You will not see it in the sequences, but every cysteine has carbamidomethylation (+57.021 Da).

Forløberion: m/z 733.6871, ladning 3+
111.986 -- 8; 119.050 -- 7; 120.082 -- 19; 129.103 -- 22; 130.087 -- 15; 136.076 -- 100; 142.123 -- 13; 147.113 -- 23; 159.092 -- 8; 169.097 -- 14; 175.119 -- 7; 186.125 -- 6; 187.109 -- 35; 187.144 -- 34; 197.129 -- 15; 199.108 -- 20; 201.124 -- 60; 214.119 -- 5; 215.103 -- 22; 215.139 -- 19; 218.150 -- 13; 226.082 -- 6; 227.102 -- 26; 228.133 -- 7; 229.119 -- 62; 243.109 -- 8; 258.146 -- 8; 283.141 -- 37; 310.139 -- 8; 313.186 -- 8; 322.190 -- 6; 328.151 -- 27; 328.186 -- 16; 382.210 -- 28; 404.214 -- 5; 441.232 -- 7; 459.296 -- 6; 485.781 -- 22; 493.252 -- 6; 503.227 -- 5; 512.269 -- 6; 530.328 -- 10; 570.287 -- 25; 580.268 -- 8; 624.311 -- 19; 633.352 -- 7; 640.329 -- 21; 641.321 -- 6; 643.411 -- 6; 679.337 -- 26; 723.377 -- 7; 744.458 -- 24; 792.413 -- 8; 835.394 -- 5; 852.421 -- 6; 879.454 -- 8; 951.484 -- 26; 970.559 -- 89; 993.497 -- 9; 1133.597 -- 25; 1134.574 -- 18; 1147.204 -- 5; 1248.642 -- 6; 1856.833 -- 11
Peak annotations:
y1: 175.119
y2: 322.190
y4: 580.268
y5: 679.337
y6: 792.413
y7: 879.454
y8: 993.497
y11^2: 640.329
b2: 215.103
b3: 328.186
a2: 187.109
immonium F: 120.082
Sequences that fit:
1. DVLSFM[Oxidation]NPASQNSLVEEFR [99%]
PTMs: oxidation on M6 | Calculated monoisotopic mass: 2198.0314 Da | Mass error: +3.7 ppm | Explained intensity: 16% | Protein: Chemotaxis protein CheW (cheW-1, S6A3I6) | Residues whose order the peaks leave open: D1-V2, S4-P8, A9-Q11
Probably mixed in: DLVNQPANVIYPETLAQIAK (3+, m/z 733.07): y1 147.113, y2 218.150, b2 229.119, y5 530.328, b5 570.287, y6 643.411, y7 744.458, b8 852.421, b9 951.484, y9 970.559

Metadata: The sample: organism: Treponema pedis; material: cell pellet. Proteins were subjected to digestion with trypsin. MS/MS acquired on Q Exactive.